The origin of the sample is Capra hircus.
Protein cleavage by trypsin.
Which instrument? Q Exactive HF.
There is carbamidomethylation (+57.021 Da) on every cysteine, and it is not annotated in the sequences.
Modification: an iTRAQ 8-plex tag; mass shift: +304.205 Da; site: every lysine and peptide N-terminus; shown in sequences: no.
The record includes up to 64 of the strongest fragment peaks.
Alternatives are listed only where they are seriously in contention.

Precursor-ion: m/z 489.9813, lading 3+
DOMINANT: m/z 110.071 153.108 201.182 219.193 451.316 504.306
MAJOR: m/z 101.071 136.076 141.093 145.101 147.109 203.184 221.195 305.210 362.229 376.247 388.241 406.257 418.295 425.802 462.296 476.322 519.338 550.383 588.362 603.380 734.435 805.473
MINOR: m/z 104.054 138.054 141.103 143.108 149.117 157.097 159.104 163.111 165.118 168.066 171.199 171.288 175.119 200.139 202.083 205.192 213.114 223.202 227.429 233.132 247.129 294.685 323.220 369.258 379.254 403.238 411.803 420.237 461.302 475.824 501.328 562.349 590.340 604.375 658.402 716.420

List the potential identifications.
TLSQAIVK - confident, 99%

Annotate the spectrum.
[(451.316, "y1"), (305.210, "tag ion"), (101.071, "immonium Q"), (734.435, "b4"), (550.383, "y2"), (519.338, "b2"), (805.473, "b5"), (406.257, "b1"), (588.362, "b3-H2O"), (716.420, "b4-H2O"), (501.328, "b2-H2O")]

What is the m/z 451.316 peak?
What appears at m/z 451.316 is y1, namely the last residue (K), charge 1+.

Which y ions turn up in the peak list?
y1 and y2.

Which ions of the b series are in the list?
b1, b2, b4 and b5.